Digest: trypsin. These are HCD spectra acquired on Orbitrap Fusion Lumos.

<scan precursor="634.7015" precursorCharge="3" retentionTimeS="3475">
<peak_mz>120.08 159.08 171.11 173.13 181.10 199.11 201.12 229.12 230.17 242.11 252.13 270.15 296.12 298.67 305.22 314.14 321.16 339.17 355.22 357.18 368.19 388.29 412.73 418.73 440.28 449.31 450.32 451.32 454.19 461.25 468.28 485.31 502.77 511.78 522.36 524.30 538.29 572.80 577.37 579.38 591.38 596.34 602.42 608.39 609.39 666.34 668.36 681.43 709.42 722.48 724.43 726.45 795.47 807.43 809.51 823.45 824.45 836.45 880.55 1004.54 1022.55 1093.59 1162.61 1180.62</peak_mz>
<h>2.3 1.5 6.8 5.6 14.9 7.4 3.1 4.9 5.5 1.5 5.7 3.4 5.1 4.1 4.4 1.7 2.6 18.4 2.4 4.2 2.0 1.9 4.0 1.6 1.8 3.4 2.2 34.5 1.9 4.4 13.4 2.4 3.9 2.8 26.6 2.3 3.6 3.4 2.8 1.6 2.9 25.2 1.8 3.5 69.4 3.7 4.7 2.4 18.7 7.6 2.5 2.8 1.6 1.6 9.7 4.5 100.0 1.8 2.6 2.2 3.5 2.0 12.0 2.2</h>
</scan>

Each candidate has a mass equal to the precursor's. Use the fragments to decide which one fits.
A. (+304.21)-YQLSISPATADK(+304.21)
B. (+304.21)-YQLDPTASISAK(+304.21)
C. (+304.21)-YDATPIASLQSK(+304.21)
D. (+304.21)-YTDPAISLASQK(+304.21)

B fits best. Matching the b and y ions to the spectrum gives 4 for A, 13 for B, 2 for C and 3 for D.

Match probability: 99%
Ion assignments: 451.32 is y1, 522.36 is y2, 609.39 is y3, 722.48 is y4, 809.51 is y5, 880.55 is y6, 468.28 is b1, 596.34 is b2, 709.42 is b3, 824.45 is b4, 1022.55 is b6, 1093.59 is b7, 1180.62 is b8, 591.38 is y3-H2O, 807.43 is b4-NH3, 1004.54 is b6-H2O, 1162.61 is b8-H2O, 440.28 is a1, 681.43 is a3, 159.08 is int(AS), 171.11 is int(PT-CO), 173.13 is int(SI-CO), 181.10 is int(PT-H2O), 199.11 is int(PT), 201.12 is int(SI), 229.12 is int(LD), 252.13 is int(PTA-H2O), 270.15 is int(PTA), 296.12 is int(DPT-H2O), 314.14 is int(DPT), 357.18 is int(QLD), 305.22 is whole tag